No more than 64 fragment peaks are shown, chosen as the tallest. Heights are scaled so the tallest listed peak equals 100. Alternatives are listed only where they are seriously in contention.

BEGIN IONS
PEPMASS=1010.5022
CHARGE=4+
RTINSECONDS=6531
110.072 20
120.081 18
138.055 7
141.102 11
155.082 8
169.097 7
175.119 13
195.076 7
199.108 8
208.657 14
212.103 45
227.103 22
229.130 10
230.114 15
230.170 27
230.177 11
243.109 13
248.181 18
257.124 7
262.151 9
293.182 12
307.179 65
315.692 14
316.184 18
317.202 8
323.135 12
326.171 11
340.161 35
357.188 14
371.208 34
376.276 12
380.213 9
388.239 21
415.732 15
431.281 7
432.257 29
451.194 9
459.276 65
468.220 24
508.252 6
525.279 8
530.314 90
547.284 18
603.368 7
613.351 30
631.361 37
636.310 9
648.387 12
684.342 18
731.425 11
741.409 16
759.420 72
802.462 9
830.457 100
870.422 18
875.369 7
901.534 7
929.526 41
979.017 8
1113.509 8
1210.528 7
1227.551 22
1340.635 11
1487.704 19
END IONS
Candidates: {"[TMT6plex]-SAAATQAVPAPNQQPEVFC[Carbamidomethyl]NQIFINNEWHDAVSR": 0.99}
Molecular formula: C174[13C]4H269N50[15N]O55S
Error: +3.7 ppm
Species: Homo sapiens
Neutral mass: 4037.980 Da
Termini: one end was not made by the enzyme
Peaks accounted for:
110.072	imm(H)
120.081	imm(F)
141.102	int(PA-CO)
169.097	int(PA)
175.119	y1
199.108	int(PE-CO)
212.103	int(PN)
227.103	int(PE)
229.130	int(QQ-CO)
230.114	int(TQ)
230.170	whole tag
243.109	int(NQ)
257.124	int(QQ)
262.151	y2
317.202	b1
326.171	int(PEV)
340.161	int(PNQ)
388.239	b2
431.281	a3
432.257	y4
459.276	b3
468.220	int(PNQQ)
508.252	int(PAPNQ)
530.314	b4
547.284	y5
603.368	a5
613.351	b5-H2O
631.361	b5
636.310	int(PAPNQQ)
684.342	y6
731.425	a6
741.409	b6-H2O
759.420	b6
802.462	a7
830.457	b7
870.422	y7
901.534	a8
929.526	b8
1113.509	y9
1210.528	y10-NH3
1227.551	y10
1340.635	y11
1487.704	y12

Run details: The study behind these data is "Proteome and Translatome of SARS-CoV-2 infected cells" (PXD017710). This sample is of Homo sapiens origin. Experimental condition: run type: fraction series; material: cells; fraction: 6. The proteins were cleaved with trypsin. The mass spectrometer used was Q Exactive HF, with HCD as the fragmentation method.